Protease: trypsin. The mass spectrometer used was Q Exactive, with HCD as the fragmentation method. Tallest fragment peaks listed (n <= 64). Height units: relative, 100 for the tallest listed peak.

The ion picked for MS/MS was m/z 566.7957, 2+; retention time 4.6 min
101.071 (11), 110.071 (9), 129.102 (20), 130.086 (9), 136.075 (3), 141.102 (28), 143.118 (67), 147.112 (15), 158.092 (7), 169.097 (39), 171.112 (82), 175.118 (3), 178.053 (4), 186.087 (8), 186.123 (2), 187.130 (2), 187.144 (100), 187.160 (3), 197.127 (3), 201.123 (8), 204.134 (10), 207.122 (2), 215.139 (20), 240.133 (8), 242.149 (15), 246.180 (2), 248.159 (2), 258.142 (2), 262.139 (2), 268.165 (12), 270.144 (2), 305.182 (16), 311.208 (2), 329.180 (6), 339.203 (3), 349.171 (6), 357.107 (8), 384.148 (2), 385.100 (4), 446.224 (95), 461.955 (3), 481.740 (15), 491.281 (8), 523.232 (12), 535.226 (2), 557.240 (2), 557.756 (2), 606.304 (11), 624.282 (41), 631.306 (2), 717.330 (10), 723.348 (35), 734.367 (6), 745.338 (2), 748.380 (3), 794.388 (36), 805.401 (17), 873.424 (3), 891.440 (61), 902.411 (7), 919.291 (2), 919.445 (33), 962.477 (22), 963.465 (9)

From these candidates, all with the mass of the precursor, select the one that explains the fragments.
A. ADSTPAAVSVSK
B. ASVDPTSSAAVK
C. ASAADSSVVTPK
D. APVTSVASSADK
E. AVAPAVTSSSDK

Answer: E

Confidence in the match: 0.99
Fragment annotation: [(147.11, "y1 +K"), (262.14, "y2 +D"), (349.17, "y3 +S"), (523.23, "y5 +SS"), (624.28, "y6 +T"), (723.35, "y7 +V"), (794.39, "y8 +A"), (891.44, "y9 +P"), (446.22, "y9²⁺"), (962.48, "y10 +A"), (481.74, "y10²⁺"), (171.11, "b2 +AV"), (242.15, "b3 +A"), (339.20, "b4 +P"), (129.10, "y1-H2O"), (130.09, "y1-NH3"), (873.42, "y9-H2O"), (143.12, "a2"), (311.21, "a4"), (141.10, "int. AP-CO"), (169.10, "int. AP"), (201.12, "int. VT"), (240.13, "int. APA"), (268.17, "int. VAP")]